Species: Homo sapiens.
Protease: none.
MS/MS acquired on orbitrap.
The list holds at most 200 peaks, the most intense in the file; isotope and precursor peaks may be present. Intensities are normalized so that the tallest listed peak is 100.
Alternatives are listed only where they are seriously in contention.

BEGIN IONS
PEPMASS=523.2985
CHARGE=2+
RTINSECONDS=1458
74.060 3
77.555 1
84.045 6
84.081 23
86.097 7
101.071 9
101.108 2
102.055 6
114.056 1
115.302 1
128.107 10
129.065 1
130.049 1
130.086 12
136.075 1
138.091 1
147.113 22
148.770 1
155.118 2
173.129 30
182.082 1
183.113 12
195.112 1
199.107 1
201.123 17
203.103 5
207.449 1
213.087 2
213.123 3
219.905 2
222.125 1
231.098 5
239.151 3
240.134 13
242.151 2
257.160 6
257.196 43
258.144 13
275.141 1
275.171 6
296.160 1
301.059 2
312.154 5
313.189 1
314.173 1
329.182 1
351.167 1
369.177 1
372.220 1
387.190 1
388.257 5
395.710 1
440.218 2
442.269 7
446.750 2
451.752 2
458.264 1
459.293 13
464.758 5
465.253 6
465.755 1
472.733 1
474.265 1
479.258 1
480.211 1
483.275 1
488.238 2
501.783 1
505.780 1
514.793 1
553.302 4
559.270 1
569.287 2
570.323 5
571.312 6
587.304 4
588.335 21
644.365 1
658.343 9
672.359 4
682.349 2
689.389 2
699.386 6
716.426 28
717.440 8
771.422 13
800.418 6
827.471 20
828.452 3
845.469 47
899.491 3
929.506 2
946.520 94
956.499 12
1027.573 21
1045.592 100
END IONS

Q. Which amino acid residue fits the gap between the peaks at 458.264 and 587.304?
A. Peak-to-peak difference 129.040; matches glutamate (E), residue mass 129.043.

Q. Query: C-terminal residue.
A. Residue: lysine (K).

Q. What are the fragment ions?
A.
- 74.060: imm. T
- 84.045: imm. E-H2O
- 84.081: imm. K-NH3
- 86.097: imm. L/I
- 101.071: imm. Q
- 101.108: imm. K
- 102.055: imm. E
- 130.086: y(1)-NH3
- 147.113: y(1)
- 173.129: a(2)
- 183.113: b(2)-H2O
- 201.123: b(2)
- 203.103: internal TE-CO
- 213.087: internal TE-H2O
- 231.098: internal TE
- 242.151: internal LQ
- 257.160: y(2)-H2O
- 258.144: y(2)-NH3
- 275.171: y(2)
- 296.160: internal EAL-H2O
- 312.154: b(3)-H2O
- 313.189: internal ALQ
- 314.173: internal EAL
- 329.182: internal KEA
- 369.177: internal EKE-H2O
- 387.190: internal EKE
- 388.257: y(3)
- 442.269: y(4)-NH3
- 458.264: b(4)
- 459.293: y(4)
- 464.758: y(8)-H2O++
- 465.253: y(8)-NH3++
- 465.755: y(8)-NH3++ iso1
- 488.238: internal TEKE
- 514.793: precursor-NH3++
- 569.287: b(5)-H2O
- 570.323: y(5)-H2O
- 571.312: y(5)-NH3
- 587.304: b(5)
- 588.335: y(5)
- 658.343: b(6)
- 716.426: y(6)
- 771.422: b(7)
- 827.471: y(7)-H2O
- 828.452: y(7)-NH3
- 845.469: y(7)
- 899.491: b(8)
- 929.506: y(8)-NH3
- 946.520: y(8)
- 1045.592: precursor

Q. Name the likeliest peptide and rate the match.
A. VTEKEALQK (prob. 99%)

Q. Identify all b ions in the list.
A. b2, b4, b5, b6, b7 and b8.